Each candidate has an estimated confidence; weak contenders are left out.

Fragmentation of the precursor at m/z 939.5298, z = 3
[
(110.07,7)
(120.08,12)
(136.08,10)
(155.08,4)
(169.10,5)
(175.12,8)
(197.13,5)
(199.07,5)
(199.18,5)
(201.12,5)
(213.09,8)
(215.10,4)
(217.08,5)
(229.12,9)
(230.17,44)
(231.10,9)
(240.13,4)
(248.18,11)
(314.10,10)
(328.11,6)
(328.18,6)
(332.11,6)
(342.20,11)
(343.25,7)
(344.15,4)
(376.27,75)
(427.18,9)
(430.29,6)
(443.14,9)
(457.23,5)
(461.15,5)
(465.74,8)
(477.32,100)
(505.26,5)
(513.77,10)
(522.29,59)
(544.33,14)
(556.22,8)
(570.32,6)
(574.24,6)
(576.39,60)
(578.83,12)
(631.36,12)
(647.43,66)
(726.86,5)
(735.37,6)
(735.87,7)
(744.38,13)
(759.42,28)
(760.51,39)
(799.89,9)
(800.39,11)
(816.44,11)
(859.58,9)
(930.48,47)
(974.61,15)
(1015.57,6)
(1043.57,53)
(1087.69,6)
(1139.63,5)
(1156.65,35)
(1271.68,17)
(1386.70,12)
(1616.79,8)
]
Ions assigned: 376.27 -> y1 +K(tmt), 477.32 -> y2 +T, 576.39 -> y3 +V, 647.43 -> y4 +A, 760.51 -> y5 +L, 859.58 -> y6 +V, 974.61 -> y7 +D, 1087.69 -> y8 +I, 343.25 -> b1 +(tmt)-L, 430.29 -> b2 +S, 544.33 -> b3 +N, 631.36 -> b4 +S, 759.42 -> b5 +Q, 816.44 -> b6 +G, 930.48 -> b7 +N, 1043.57 -> b8 +L, 1156.65 -> b9 +L, 1271.68 -> b10 +D, 1386.70 -> b11 +D, 1616.79 -> b13 +TE, 1139.63 -> b9-NH3, 1015.57 -> a8, 199.07 -> int. DT-H2O, 201.12 -> int. VT, 213.09 -> int. TE-H2O, 215.10 -> int. DV, 217.08 -> int. DT, 229.12 -> int. LD, 231.10 -> int. TE, 314.10 -> int. DDT-H2O, 328.18 -> int. IDV, 332.11 -> int. DDT, 342.20 -> int. LLD, 344.15 -> int. LDD, 457.23 -> int. LLDD, 461.15 -> int. DDTE, 230.17 -> intact tag
Best match: (tmt)-LSNSQGNLLDDTELIDVLAVTK(tmt)
Confidence: 99%
Not ruled out: none close
Elemental formula: C117[13C]8H212N28[15N]2O42; Calculated monoisotopic mass: 2815.5584 Da; Error: +3.2 ppm; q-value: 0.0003; Protein: AAA+ ATPase domain-containing protein (CHLRE_11g476050v5, A0A2K3D8D3); Residues: 2128-2149; Taxon: Chlamydomonas reinhardtii; Measured neutral mass: 2815.568 Da; Order not shown by the fragments: T12-E13

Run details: Species: Chlamydomonas reinhardtii. The protein sample was treated with trypsin for digestion. Fragmentation | HCD.